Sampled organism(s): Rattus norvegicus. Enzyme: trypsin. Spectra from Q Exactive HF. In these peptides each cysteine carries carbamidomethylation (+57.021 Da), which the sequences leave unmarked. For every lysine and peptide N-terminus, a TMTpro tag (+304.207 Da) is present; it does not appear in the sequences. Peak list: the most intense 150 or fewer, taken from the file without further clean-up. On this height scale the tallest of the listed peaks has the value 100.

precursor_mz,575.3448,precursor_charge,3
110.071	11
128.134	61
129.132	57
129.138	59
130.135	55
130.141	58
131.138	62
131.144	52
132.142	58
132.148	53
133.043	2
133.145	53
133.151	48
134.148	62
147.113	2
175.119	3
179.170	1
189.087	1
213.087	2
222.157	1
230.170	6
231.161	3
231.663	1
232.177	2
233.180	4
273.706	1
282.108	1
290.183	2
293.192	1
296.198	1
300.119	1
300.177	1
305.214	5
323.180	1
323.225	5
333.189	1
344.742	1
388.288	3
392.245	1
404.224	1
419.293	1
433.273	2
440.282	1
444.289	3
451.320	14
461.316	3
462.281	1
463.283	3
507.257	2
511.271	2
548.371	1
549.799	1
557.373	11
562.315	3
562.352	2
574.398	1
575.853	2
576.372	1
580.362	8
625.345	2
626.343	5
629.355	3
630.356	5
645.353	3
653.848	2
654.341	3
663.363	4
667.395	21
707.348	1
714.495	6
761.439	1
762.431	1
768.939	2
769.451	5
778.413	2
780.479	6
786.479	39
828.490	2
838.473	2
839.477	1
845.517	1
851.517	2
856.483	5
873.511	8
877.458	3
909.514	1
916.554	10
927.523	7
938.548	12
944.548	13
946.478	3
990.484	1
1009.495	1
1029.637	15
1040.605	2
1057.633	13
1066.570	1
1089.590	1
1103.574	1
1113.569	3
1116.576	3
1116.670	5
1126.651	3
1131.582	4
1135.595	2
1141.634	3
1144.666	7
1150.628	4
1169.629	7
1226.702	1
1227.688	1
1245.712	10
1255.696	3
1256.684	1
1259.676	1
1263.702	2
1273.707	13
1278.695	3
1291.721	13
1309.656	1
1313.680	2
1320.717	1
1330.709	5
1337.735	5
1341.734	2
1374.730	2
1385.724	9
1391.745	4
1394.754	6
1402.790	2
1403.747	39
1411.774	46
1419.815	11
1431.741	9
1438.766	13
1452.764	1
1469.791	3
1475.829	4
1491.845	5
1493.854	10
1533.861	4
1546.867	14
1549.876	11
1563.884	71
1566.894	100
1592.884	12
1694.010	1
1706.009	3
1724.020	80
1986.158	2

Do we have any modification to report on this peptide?
Modifications to report: none.

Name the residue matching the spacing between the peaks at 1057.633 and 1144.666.
The difference is 87.033, which corresponds to serine (S), residue mass 87.032.

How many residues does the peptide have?
It contains 10 residues.

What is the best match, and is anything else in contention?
{"RLPDSALSEK": 0.99}

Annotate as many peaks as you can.
451.320 y_1 +K, 580.362 y_2 +E, 667.395 y_3 +S, 780.479 y_4 +L, 851.517 y_5 +A, 938.548 y_6 +S, 1150.628 y_8 +PD, 1263.702 y_9 +L, 461.316 b_1 +R, 231.161 b_1 2+, 786.479 b_4 +LPD, 873.511 b_5 +S, 944.548 b_6 +A, 1057.633 b_7 +L, 1144.666 b_8 +S, 1273.707 b_9 +E, 562.352 y_2-H2O, 1245.712 y_9-H2O, 557.373 b_2-NH3, 769.451 b_4-NH3, 856.483 b_5-NH3, 927.523 b_6-NH3, 1040.605 b_7-NH3, 1126.651 b_8-H2O, 1255.696 b_9-H2O, 1256.684 b_9-NH3, 845.517 a_5, 916.554 a_6, 1029.637 a_7, 1116.670 a_8, 1724.020 parent, 282.108 internal PDS-H2O, 300.119 internal PDS, 305.214 tag ion, 128.134 tag reporter, 129.132 tag reporter, 129.138 tag reporter, 130.135 tag reporter, 130.141 tag reporter, 131.138 tag reporter, 131.144 tag reporter, 132.142 tag reporter, 132.148 tag reporter, 133.145 tag reporter, 133.151 tag reporter, 134.148 tag reporter, 231.663 b_1 2+ iso1